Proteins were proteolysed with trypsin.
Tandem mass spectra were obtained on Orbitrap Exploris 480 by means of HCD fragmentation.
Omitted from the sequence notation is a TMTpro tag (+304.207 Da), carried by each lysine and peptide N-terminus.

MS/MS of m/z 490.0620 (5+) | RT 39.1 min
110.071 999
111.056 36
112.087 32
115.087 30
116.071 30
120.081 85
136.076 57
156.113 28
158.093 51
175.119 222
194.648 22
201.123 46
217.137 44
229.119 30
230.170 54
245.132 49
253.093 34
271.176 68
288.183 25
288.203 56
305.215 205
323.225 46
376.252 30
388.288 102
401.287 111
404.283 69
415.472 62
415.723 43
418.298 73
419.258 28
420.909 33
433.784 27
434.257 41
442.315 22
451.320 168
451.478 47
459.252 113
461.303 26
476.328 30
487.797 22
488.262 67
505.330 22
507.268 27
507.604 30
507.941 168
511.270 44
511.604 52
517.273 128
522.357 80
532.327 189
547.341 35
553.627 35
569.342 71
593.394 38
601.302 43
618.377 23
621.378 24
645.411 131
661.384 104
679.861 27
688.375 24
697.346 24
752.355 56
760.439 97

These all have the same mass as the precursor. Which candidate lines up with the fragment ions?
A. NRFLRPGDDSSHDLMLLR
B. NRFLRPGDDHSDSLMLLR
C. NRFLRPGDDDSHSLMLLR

Answer: A (NRFLRPGDDSSHDLMLLR). Matched b and y ion counts: 14 for A, 11 for B and 11 for C.

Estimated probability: 99%
Labelled peaks: imm. H = 110.071; imm. R-NH3 = 112.087; imm. F = 120.081; y1-NH3 = 158.093; y1 = 175.119; int. DL-CO = 201.123; int. LM-CO = 217.137; int. DL = 229.119; int. LM = 245.132; int. HD = 253.093; y2-NH3 = 271.176; b2++ = 288.183; y2 = 288.203; cleaved tag = 305.215; y3 = 401.287; b1 = 419.258; b8+++ = 420.909; b9+++ = 459.252; b5-NH3++ = 487.797; b10+++ = 488.262; b11+++ = 517.273; y4 = 532.327; b13+++ = 601.302; y5 = 645.411; b9-NH3++ = 679.861; b9++ = 688.375; y6 = 760.439